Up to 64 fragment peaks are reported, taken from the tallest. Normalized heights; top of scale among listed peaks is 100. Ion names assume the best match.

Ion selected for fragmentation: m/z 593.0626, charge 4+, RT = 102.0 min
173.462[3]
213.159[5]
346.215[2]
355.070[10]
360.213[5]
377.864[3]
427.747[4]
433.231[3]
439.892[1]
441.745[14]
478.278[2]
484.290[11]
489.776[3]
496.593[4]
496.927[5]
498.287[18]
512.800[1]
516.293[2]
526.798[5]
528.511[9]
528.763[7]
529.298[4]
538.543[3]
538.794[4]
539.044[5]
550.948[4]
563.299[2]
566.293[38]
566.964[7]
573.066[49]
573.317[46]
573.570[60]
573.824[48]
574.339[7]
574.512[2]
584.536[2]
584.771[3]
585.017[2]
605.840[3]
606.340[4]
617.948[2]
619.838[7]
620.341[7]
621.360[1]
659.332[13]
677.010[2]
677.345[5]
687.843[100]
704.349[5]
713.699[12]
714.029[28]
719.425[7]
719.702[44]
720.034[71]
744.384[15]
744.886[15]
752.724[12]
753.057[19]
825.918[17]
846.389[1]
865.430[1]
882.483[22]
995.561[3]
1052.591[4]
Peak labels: 213.159: b2 | 360.213: b6++ | 377.864: y10+++ | 433.231: b7-NH3++ | 439.892: y11+++ | 441.745: b7++ | 478.278: b4 | 489.776: b8-NH3++ | 496.593: y13+++ | 496.927: y13+++ iso1 | 498.287: b8++ | 526.798: b9++ | 529.298: y5 | 550.948: y14+++ | 566.293: y10++ | 574.339: b5-NH3 | 619.838: b10++ | 620.341: b10++ iso1 | 659.332: y11++ | 677.010: y17+++ | 687.843: y12++ | 719.425: b6 | 719.702: y18+++ | 720.034: y18+++ iso1 | 744.384: y13++ | 744.886: y13++ iso1 | 752.724: y19+++ | 753.057: y19+++ iso1 | 825.918: y14++ | 882.483: b7 | 995.561: b8 | 1052.591: b9
Suggested sequence: IVQHLQYIGWPAYRDTPPSK (confidence 99%)
PTMs: none | Chemical formula: C111H165N29O29 | Intensity explained: 58% | Bond coverage: 10 of 19 | Taxon: Mus musculus | Precursor neutral mass: 2368.221 Da | Stretches of unproven order: L5-Q6, P11-D15, T16-K20

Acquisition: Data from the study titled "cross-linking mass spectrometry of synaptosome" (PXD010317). Sample origin: Mus musculus. Conditions of this sample: run type: fraction series; strain: C57BL/6; material: hippocampus; extract: synaptosome fraction; treatment: DSSO cross-linking; fraction: SCX fraction 18. Digestion enzyme: trypsin. Instrument: LTQ Orbitrap Elite (fragmentation by CID).